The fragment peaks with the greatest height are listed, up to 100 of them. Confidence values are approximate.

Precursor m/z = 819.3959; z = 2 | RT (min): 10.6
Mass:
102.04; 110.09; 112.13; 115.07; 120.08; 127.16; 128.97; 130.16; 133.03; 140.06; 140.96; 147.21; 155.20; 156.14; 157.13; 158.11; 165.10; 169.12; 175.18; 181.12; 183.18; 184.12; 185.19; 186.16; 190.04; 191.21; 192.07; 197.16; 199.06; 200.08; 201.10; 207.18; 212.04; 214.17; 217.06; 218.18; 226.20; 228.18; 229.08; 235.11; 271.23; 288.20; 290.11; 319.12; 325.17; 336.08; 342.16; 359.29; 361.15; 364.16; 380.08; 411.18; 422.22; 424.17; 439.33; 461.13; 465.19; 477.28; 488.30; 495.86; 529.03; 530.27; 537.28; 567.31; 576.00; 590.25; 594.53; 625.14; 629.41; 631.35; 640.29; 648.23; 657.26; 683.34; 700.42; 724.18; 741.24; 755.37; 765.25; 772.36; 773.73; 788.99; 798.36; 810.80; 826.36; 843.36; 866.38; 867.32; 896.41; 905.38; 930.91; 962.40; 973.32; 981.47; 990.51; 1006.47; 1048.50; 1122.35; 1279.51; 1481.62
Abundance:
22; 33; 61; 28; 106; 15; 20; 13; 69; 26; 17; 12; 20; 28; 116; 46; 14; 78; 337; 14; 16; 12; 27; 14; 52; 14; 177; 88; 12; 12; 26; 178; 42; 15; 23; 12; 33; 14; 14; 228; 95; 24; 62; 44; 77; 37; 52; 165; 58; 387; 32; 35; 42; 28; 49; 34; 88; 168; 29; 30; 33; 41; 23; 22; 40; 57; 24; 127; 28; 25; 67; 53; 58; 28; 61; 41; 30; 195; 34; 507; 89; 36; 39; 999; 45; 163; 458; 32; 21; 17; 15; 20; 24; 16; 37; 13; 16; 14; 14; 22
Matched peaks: 120.08: F immonium, 157.13: y1-H2O, 175.18: y1, 197.16: b2-NH3, 214.17: b2, 271.23: y2-NH3, 288.20: y2, 342.16: y3-NH3, 359.29: y3, 411.18: a4, 422.22: b4-NH3, 439.33: b4, 488.30: y4, 629.41: a6, 640.29: b6-NH3, 648.23: y5, 657.26: b6, 755.37: b7-NH3, 772.36: b7, 810.80: precursor-H2O²⁺, 826.36: b8-NH3, 843.36: b8, 866.38: y7, 867.32: y7 isotope, 990.51: b9, 1279.51: b11, 1481.62: y13
Peptide call: RGPQAFDAFC[Carbamidomethyl]EALR (almost certain)
Monoisotopic mass: 1636.7780 Da
Error: -0.5 ppm
Explained intensity: 53%
Cleavages seen: 11 of 13
Residues whose order the peaks leave open: P3-Q4, A5-F6

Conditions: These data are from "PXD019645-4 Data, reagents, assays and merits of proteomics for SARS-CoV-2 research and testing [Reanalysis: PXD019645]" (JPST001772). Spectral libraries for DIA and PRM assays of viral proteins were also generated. The sample was digested using trypsin. Recorded on Orbitrap Fusion Lumos. Low-resolution MS/MS; allow 0.5 m/z on fragment masses.